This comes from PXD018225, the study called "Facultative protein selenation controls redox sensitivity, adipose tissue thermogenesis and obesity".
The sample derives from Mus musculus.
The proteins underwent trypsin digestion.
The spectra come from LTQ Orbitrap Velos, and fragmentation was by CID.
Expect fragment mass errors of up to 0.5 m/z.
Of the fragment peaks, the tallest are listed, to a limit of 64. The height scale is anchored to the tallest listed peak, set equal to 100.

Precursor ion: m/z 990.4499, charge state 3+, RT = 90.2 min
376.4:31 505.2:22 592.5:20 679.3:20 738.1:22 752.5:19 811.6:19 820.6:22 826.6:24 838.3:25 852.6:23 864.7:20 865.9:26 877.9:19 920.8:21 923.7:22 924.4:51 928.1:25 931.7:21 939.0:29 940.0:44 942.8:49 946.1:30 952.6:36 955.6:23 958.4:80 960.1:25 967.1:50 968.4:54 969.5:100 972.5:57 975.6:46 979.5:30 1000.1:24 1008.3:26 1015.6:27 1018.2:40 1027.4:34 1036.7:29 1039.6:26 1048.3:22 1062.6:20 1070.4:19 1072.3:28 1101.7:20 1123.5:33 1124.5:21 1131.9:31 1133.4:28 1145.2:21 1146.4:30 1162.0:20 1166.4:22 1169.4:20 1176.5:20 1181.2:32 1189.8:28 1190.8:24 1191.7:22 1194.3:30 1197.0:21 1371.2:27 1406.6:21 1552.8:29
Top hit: (+229.16)-ETGMYHC(+125.05)VC(+125.05)C(+125.05)DSPLFSSEK(+229.16), probability 99%
Precursor error: +4.1 ppm
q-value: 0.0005
From protein: Methionine-R-sulfoxide reductase B2, mitochondrial (Msrb2, Q78J03)
Protein's organism: Mus musculus
Matched peaks: 376.4 -> y1 | 505.2 -> y2 | 592.5 -> y3 | 679.3 -> y4 | 826.6 -> y5 | 1036.7 -> y7 | 1123.5 -> y8 | 811.6 -> b5 | 1176.5 -> b7 | 752.5 -> b9++ | 1146.4 -> b15++ | 1189.8 -> b16++ | 1124.5 -> y8 M+1